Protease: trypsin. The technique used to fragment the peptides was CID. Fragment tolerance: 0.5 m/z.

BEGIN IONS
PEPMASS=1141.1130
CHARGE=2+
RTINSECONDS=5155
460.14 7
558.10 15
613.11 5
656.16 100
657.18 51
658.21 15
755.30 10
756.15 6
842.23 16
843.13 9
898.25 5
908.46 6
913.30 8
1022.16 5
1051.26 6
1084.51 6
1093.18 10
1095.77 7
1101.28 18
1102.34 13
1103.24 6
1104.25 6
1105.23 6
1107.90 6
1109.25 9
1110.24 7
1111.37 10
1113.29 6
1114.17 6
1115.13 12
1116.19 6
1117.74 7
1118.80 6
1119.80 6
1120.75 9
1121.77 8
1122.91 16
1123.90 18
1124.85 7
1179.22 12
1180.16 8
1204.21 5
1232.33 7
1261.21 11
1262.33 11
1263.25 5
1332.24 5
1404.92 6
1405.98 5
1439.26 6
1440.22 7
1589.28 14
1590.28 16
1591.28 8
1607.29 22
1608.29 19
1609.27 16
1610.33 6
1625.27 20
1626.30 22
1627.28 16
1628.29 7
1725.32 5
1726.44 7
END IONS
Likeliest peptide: IIMGSVADYVMSTASVPVTIVK (prob. 90%)
Theoretical neutral mass: 2280.2109 Da | Precursor mass error: +0.2 ppm | Observed mass: 2280.211 Da | Order taken from the database: I1-V10, S12-T13, P17-V18, T19-K22
Assigned peaks: 656.16 -> y6 | 657.18 -> y6 M+1 | 1101.28 -> y11 | 842.23 -> y8 | 1102.34 -> y11 M+1 | 755.30 -> y7 | 843.13 -> y8 M+1 | 913.30 -> y9 | 460.14 -> y4 | 1232.33 -> y12 | 756.15 -> y7 M+1